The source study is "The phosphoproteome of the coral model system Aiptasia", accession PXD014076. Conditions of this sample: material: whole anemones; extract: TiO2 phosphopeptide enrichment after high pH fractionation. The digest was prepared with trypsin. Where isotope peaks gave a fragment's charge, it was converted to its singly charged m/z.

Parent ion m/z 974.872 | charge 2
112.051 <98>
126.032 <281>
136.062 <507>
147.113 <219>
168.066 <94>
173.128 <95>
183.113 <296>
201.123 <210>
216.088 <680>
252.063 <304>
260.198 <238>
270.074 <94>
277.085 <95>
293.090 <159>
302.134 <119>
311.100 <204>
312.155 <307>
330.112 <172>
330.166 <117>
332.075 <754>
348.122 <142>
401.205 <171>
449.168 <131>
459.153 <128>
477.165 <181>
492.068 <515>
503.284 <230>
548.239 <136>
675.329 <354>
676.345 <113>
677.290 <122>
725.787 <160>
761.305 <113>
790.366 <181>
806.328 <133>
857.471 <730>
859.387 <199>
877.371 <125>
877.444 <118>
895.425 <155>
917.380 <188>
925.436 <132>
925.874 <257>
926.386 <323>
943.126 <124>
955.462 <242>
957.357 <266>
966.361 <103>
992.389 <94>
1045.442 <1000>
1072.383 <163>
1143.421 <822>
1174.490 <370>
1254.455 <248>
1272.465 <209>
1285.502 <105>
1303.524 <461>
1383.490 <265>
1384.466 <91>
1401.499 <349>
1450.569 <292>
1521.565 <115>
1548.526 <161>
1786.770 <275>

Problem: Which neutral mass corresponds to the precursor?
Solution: 1947.729 Da, calculated as (m/z − 1.00728) × 2.

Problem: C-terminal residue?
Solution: The residue is lysine (K).

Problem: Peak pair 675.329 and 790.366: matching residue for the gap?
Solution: They sit 115.037 apart, and that matches aspartate (D) (residue mass 115.027).

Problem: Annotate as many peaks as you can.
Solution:
147.11 → y1
260.20 → y2
503.28 → y4
675.33 → y6
790.37 → y7
957.36 → y8
1072.38 → y9
1143.42 → y10
1272.47 → y11
1401.50 → y12
201.12 → b2
330.17 → b3
401.21 → b4
548.24 → b5
806.33 → b7
992.39 → b9
859.39 → y8-H3PO4
1045.44 → y10-H3PO4
1174.49 → y11-H3PO4
1254.46 → y11-H2O
1303.52 → y12-H3PO4
1383.49 → y12-H2O
1450.57 → y13-H3PO4
725.79 → y13-H3PO4(2+)
761.31 → y14-H3PO4(2+)
183.11 → b2-H2O
312.16 → b3-H2O
173.13 → a2
966.36 → p-NH3(2+)
277.09 → M[+15.9949]E internal
302.13 → TEA internal
330.11 → EAM[+15.9949]-H2O internal
348.12 → EAM[+15.9949] internal
449.17 → TEAM[+15.9949] internal
477.17 → EAM[+15.9949]E internal

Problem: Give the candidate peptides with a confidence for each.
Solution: VTEAM[+15.9949]EEADS[+79.9663]DGDNEIK
Est. probability: 0.99
Not ruled out: none

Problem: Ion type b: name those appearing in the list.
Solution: b2, b3, b4, b5, b7 and b9.

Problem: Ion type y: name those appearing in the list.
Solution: y1, y2, y4, y6, y7, y8, y9, y10, y11 and y12.